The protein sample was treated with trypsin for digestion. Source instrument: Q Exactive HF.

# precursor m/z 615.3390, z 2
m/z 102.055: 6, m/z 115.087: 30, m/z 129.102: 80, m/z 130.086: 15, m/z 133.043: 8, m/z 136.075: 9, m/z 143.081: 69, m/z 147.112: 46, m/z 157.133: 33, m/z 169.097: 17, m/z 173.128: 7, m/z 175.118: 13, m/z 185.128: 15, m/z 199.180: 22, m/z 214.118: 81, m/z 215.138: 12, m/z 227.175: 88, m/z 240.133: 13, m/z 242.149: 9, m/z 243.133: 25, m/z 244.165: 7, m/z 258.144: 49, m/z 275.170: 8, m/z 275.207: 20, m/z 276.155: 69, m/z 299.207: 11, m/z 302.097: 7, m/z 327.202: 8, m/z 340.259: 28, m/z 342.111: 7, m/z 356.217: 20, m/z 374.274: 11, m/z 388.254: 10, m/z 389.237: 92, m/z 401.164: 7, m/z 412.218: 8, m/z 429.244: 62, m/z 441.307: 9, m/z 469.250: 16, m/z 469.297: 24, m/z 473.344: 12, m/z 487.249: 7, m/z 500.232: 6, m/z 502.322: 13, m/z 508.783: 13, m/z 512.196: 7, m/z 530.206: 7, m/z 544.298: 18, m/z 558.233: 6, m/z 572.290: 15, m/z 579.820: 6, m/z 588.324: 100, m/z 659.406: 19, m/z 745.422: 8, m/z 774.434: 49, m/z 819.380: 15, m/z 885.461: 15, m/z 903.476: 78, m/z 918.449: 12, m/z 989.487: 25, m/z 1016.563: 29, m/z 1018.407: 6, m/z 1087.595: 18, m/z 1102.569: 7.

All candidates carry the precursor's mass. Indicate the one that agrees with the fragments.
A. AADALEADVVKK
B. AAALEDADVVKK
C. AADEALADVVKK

B (AAALEDADVVKK). In terms of matched b and y ions, the counts are 9 for A, 15 for B and 9 for C.

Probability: 99%
Fragment ions:
m/z 102.06: imm(E)
m/z 115.09: a2
m/z 129.10: y1-H2O
m/z 130.09: y1-NH3
m/z 143.08: b2
m/z 147.11: y1
m/z 214.12: b3
m/z 275.21: y2
m/z 299.21: a4
m/z 302.10: internal DAD
m/z 327.20: b4
m/z 374.27: y3
m/z 401.16: internal DADV
m/z 473.34: y4
m/z 508.78: y9++
m/z 544.30: y10++
m/z 579.82: y11++
m/z 659.41: y6
m/z 774.43: y7
m/z 885.46: y8-H2O
m/z 903.48: y8
m/z 1016.56: y9
m/z 1087.60: y10